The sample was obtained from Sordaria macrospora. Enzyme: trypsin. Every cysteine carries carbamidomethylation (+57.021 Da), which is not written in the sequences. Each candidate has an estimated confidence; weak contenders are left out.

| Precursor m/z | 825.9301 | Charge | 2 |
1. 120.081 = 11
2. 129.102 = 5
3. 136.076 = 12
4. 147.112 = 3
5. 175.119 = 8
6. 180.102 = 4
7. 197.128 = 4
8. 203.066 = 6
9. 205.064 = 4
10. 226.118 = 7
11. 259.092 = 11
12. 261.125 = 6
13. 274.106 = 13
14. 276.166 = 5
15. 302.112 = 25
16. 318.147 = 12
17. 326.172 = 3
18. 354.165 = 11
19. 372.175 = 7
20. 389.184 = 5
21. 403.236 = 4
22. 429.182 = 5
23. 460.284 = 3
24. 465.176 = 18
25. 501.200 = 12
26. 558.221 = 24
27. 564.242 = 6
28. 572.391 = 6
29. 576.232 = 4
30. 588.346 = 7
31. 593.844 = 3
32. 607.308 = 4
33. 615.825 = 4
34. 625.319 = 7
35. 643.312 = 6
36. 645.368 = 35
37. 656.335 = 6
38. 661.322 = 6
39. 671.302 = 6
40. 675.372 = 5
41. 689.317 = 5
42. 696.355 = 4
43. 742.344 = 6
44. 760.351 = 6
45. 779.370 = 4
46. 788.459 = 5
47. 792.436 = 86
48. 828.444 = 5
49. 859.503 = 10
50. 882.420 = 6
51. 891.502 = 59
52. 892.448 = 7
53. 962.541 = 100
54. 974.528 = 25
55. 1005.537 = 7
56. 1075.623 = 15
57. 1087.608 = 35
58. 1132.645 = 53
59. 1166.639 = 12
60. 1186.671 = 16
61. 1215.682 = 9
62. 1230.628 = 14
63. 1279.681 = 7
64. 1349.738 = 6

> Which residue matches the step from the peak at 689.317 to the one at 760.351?
The gap is 71.034, which matches alanine (A), residue mass 71.037.

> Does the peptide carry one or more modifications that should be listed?
Yes, this peptide carries oxidation on M4.

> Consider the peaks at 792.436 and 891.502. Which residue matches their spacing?
The residue matching the gap of 99.066 is valine (V), residue mass 99.068.

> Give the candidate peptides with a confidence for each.
1. EELM[Oxidation]GLAVFGGAAITR (99%)

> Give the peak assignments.
175.119 -> y1 | 276.166 -> y2 | 460.284 -> y4 | 588.346 -> y6 | 645.368 -> y7 | 792.436 -> y8 | 891.502 -> y9 | 962.541 -> y10 | 1075.623 -> y11 | 1132.645 -> y12 | 1279.681 -> y13 | 259.092 -> b2 | 372.175 -> b3 | 576.232 -> b5 | 689.317 -> b6 | 760.351 -> b7 | 1215.682 -> y13-64 | 354.165 -> b3-18 | 501.200 -> b4-18 | 558.221 -> b5-18 | 625.319 -> b6-64 | 671.302 -> b6-18 | 696.355 -> b7-64 | 742.344 -> b7-18 | 661.322 -> a6 | 205.064 -> int(M[Oxidation]G) | 261.125 -> int(LM[Oxidation]) | 318.147 -> int(LM[Oxidation]G) | 389.184 -> int(M[Oxidation]GLA) | 120.081 -> imm. F

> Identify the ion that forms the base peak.
That peak, m/z 962.541, is y10: the last 10 residues (AVFGGAAITR), charge 1+.